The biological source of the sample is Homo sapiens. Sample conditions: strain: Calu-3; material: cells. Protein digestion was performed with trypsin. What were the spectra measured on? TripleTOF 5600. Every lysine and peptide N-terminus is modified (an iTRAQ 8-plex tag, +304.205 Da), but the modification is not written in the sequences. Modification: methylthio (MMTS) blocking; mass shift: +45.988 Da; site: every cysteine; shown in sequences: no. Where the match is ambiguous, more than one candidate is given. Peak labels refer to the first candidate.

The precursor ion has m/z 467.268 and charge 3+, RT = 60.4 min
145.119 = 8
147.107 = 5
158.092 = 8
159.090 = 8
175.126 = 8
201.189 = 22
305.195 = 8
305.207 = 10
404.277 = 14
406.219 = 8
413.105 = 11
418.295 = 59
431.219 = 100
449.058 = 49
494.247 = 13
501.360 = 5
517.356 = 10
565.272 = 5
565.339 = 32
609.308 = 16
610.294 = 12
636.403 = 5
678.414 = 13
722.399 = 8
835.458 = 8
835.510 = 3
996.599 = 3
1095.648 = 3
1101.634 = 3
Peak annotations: 418.295 -> b1 | 565.339 -> b2 | 609.308 -> y5 | 678.414 -> b3 | 158.092 -> y1-NH3 | 835.458 -> y7
Best candidate: LM[+15.9949]LLDATFR
Chance of being right: 0.98
Runners-up: n/a
Modifications: oxidation on M2 | Cleavages seen: 4 of 8 | From protein: Neutral cholesterol ester hydrolase 1 (NCEH1, Q6PIU2) | Measured neutral mass: 1398.782 Da | Order not shown by the fragments: D5-R9